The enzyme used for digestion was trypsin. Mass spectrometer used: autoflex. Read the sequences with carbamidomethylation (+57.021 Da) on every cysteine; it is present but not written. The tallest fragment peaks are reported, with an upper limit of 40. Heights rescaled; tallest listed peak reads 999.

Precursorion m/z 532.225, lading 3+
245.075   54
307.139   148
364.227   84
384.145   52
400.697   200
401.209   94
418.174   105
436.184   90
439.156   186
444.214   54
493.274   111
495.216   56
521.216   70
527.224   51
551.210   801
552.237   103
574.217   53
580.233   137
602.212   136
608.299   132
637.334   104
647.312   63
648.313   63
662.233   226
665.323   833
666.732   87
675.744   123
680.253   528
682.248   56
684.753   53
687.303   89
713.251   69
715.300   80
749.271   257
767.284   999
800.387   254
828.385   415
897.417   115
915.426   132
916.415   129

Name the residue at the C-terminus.
That is lysine (K).

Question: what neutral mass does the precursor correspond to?
1593.653 Da, from (m/z − 1.00728) × 3.

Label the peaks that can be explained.
245.075 = internal ED, 307.139 = y2, 384.145 = y6 2+, 418.174 = y3-H2O, 436.184 = y3, 439.156 = internal HEDG, 493.274 = b4, 495.216 = internal IHED, 551.210 = y4, 608.299 = b5, 647.312 = b6-H2O, 665.323 = b6, 675.744 = y11-H2O 2+, 680.253 = y5, 684.753 = y11 2+, 749.271 = y6-H2O, 767.284 = y6, 800.387 = a7, 828.385 = b7

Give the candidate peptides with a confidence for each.
1) IIHEDGYSEDECK (confidence 0.99)